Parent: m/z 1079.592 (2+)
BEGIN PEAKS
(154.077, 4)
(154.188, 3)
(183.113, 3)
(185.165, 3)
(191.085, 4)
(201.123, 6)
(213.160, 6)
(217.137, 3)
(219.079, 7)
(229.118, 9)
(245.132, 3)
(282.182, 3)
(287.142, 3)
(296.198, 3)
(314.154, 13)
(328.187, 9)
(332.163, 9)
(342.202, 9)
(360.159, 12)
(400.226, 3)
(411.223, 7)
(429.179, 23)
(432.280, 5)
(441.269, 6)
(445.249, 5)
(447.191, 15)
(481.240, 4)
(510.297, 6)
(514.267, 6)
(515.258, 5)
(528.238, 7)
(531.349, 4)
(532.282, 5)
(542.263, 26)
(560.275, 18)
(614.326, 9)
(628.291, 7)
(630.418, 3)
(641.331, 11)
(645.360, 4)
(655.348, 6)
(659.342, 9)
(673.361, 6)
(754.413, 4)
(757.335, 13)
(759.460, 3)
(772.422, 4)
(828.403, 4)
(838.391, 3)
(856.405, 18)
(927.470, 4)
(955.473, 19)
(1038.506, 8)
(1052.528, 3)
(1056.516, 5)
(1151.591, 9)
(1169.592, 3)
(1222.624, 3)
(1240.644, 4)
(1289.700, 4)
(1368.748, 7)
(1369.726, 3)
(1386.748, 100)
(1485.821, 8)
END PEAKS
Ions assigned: {"y4": 432.280, "y5": 531.349, "y6": 630.418, "y7": 759.460, "y13": 1289.700, "y13++": 645.360, "y14": 1386.748, "y15": 1485.821, "b2": 201.123, "b3": 332.163, "b4": 445.249, "b5": 560.275, "b6": 673.361, "b7": 772.422, "y14-H2O": 1368.748, "y14-NH3": 1369.726, "b2-H2O": 183.113, "b3-H2O": 314.154, "b5-H2O": 542.263, "b6-H2O": 655.348, "b7-H2O": 754.413, "a5": 532.282, "int(LV-CO)": 185.165, "int(SM-CO)": 191.085, "int(LV)": 213.160, "int(ML-CO)": 217.137, "int(SM)": 219.079, "int(LD)": 229.118, "int(ML)": 245.132, "int(DLV)": 328.187, "int(LDL)": 342.202, "int(MLD)": 360.159, "int(LDLV)": 441.269, "int(SMLD)": 447.191}
Candidates, best first:
1. LSMLDLVPGGSSLEEVVTLAK	0.99
Calculated monoisotopic mass: 2157.1603 Da
Backbone bonds with an ion: 11 of 20
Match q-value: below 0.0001
Source protein: NADPH-dependent 2,4-dienoyl-CoA reductase (OGH68_19155, A0ABY6I8Q9)
Position in protein: 228-248
Species: Streptomyces peucetius
Precursor neutral mass: 2157.169 Da

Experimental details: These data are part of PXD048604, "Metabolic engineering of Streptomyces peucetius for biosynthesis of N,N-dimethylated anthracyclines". Species of origin: Streptomyces peucetius subsp. caesius. The protease used was trypsin. For these measurements the instrument was Q Exactive HF and fragmentation was done by HCD.